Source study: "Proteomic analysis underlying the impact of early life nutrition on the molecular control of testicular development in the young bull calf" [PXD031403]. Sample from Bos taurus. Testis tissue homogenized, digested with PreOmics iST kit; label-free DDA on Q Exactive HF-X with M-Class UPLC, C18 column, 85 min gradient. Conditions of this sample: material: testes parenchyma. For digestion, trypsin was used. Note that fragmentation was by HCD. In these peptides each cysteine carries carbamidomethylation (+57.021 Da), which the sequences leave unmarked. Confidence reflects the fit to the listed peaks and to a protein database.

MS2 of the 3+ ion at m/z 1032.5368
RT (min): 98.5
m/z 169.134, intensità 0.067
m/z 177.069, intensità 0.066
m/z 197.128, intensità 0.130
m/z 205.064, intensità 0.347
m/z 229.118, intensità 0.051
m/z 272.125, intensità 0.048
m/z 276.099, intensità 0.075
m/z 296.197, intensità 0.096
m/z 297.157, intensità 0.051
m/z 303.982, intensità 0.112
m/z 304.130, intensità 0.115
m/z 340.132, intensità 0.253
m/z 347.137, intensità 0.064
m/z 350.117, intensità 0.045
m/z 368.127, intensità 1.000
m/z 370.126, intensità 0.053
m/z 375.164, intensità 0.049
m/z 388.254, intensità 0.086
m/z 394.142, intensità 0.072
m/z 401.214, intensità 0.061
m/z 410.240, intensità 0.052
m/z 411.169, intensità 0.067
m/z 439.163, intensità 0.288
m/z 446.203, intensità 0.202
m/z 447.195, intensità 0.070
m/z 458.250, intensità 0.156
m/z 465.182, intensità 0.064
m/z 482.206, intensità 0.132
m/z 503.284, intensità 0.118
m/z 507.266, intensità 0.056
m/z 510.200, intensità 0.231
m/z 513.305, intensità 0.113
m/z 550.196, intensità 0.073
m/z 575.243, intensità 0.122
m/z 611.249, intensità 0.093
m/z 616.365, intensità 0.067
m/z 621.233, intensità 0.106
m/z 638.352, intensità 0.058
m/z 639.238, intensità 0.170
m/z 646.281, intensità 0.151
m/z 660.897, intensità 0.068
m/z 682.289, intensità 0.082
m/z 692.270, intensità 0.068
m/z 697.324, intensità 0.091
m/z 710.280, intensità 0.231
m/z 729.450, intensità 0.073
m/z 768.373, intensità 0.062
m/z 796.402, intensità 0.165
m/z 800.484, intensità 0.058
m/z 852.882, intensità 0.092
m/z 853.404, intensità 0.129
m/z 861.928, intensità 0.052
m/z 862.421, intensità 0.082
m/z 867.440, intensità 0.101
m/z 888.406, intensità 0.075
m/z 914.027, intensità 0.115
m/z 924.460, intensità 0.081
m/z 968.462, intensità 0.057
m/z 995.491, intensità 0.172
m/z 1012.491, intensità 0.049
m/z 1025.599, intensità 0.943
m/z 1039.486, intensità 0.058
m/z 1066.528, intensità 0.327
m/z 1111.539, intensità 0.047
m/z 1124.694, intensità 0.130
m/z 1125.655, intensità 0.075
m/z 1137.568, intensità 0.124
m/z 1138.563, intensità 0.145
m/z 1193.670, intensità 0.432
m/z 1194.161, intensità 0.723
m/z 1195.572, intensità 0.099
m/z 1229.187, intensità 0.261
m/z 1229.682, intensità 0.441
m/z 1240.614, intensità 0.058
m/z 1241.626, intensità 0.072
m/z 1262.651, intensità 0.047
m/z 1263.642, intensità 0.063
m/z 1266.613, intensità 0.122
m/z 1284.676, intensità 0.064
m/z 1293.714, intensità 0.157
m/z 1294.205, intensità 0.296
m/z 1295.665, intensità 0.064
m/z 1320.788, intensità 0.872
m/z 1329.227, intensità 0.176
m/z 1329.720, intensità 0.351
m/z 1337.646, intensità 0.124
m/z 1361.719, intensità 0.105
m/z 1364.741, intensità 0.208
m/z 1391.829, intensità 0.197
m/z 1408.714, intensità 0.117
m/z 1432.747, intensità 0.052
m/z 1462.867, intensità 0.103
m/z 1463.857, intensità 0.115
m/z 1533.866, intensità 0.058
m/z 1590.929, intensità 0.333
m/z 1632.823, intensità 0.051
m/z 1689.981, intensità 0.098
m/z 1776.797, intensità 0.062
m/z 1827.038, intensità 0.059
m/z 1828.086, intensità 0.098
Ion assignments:
b3: 368.13
y9: 1025.60
y12: 1320.79
y24^2+i: 1229.68
y23^2: 1193.67
y26^2+i: 1329.72
b2: 205.06
y16: 1590.93
y25^2+i: 1294.21
b4: 439.16
y24^2: 1229.19
a3: 340.13
b5: 510.20
b7: 710.28
y27^2: 1364.74
b5-64: 446.20
y13: 1391.83
y26^2: 1329.23
b6: 639.24
y25^2: 1293.71
b7-64: 646.28
a5: 482.21
int(PV): 197.13
b6-64: 575.24
y4: 503.28
b3-64: 304.13
y18^2: 914.03
y9^2: 513.31
b6-18: 621.23
y14: 1462.87
y17: 1689.98
int(PVV): 296.20
a6: 611.25
b17^2: 852.88
y3: 388.25
a7: 682.29
b18^2: 888.41
y6: 729.45
y12^2: 660.90
b7-18: 692.27
a4: 411.17
y5: 616.37
int(PV-28): 169.13
a2: 177.07
y25-18^2: 1284.68
y18: 1827.04
int(PQALID): 638.35
b25^2: 1240.61
y7: 800.48
int(PQAL): 410.24
int(PQA): 297.16
int(ID): 229.12
b4-64: 375.16
int(AAE): 272.13
b3-18: 350.12
First choice: M(+15.99)GYAAEAPYDAIHVGAAAPVVPQALIDQLK
ID confidence: secure
Could also be: n/a
Molecular formula: C140H219N35O42S
Monoisotopic mass: 3094.5798 Da
Bond coverage: 18 of 29
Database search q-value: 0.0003
Protein: Protein-L-isoaspartate(D-aspartate) O-methyltransferase (PCMT1, P15246)
Taxon: Bos taurus
Measured neutral mass: 3094.589 Da
Residues whose order the peaks leave open: M1-G2, P8-I12, G15-A16, P19-V21, P22-Q23, Q28-K30